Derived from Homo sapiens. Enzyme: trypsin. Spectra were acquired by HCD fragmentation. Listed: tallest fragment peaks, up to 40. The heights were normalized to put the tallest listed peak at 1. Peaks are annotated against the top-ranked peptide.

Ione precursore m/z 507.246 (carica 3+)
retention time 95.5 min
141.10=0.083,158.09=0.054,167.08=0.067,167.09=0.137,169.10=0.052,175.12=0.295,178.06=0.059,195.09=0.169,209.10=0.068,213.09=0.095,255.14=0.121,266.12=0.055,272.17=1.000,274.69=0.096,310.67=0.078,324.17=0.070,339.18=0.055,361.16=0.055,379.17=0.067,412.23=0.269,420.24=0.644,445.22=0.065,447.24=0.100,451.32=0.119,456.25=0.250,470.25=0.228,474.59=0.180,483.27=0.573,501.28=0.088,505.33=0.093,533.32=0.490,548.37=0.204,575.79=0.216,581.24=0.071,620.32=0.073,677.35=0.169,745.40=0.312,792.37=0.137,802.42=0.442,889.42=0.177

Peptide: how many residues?
A total of 11 residues.

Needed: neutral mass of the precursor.
It is 1518.716 Da, since (m/z − 1.00728) × 3 gives that value.

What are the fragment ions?
158.09 y(1)-NH3, 167.09 internal GH-CO, 175.12 y(1), 195.09 internal GH, 209.10 internal HA, 213.09 internal PD, 255.14 y(2)-NH3, 266.12 internal GHA, 272.17 y(2), 310.67 y(6)-H3PO4(2+), 339.18 y(7)-H3PO4(2+), 412.23 y(4)-H3PO4, 420.24 b(1), 445.22 y(9)-H3PO4(2+), 470.25 b(6)(2+), 474.59 prec-H3PO4(3+), 483.27 y(5)-H3PO4, 505.33 a(2), 533.32 b(2), 575.79 b(9)-H3PO4(2+), 581.24 y(5), 620.32 y(6)-H3PO4, 677.35 y(7)-H3PO4, 745.40 b(4), 792.37 y(8)-H3PO4, 802.42 b(5), 889.42 y(9)-H3PO4

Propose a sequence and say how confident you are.
(+304.21)-DLPDGHAAS(+79.97)PR (99%)

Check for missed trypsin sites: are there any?
Missed sites: 0.

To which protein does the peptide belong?
Calmodulin-regulated spectrin-associated protein 3 (CAMSAP3, Q9P1Y5), residues 326 to 336.